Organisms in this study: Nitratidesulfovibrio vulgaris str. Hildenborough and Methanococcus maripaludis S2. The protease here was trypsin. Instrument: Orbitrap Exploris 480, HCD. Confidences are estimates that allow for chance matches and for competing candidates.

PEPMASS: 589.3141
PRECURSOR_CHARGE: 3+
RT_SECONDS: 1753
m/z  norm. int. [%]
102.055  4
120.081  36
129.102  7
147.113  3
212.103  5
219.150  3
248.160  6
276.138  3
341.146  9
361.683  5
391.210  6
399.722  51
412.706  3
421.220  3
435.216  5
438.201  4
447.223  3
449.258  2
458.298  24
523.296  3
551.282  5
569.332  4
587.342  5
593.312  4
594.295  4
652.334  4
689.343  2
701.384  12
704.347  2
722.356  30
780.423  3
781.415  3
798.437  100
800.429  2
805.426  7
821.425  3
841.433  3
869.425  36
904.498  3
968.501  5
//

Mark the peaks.
y_1 +K	147.11
y_2 +T	248.16
y_4 +PI	458.30
y_5 +E	587.34
y_6 +N	701.38
y_7 +P	798.44
y_7++	399.72
y_8++ +V	449.26
b_2 +M(ox)K	276.14
b_5 +FGI	593.31
b_6 +E	722.36
b_6++	361.68
b_7 +F	869.43
b_7++	435.22
b_8 +V	968.50
y_1-H2O	129.10
y_5-H2O	569.33
y_7-H2O	780.42
y_7-NH3	781.42
y_7-NH3++	391.21
b_6-H2O	704.35
b_7-CH4SO	805.43
b_8-CH4SO	904.50
a_7	841.43
internal PN	212.10
internal PNE	341.15
internal PNEP	438.20
internal FGIE	447.22
internal PNEPI	551.28
internal PNEPIT	652.33
E immonium	102.06
F immonium	120.08

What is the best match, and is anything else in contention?
1. M(ox)KFGIEFVPNEPITK, 99%

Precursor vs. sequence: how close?
The calculated m/z equals 589.3113; accordingly, the error equals +4.8 ppm.

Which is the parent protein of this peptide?
5,10-methylenetetrahydromethanopterin reductase (mer, Q6M159, Methanococcus maripaludis), residues 1 to 15.

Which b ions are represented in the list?
b2, b5, b6, b7 and b8.

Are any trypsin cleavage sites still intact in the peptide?
1 (after K2).